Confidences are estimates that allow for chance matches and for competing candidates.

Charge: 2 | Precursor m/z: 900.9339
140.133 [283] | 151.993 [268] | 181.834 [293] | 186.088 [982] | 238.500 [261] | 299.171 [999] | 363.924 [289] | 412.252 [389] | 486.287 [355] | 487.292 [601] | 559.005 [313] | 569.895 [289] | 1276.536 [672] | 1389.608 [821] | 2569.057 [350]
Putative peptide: ANLLIDELNDEDAAER (0.90)
Mods: none; Monoisotopic mass: 1799.8537 Da; Mass error: -0.3 ppm; Cleavages seen: 4 of 15; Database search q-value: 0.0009; Protein match: ATP-dependent Clp protease ATP-binding subunit ClpE (clpE, O31673); Protein positions: 312-327; Species: Bacillus subtilis; Precursor neutral mass: 1799.853 Da
Ions assigned: 1276.536 is y11 | 1389.608 is y12 | 186.088 is b2 | 299.171 is b3 | 412.252 is b4

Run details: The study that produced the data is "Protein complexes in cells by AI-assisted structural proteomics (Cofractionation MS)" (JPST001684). Species: Bacillus subtilis subsp. subtilis str. 168. Conditions of this sample: strain: 168. The protease here was trypsin. Acquisition instrument: Q Exactive.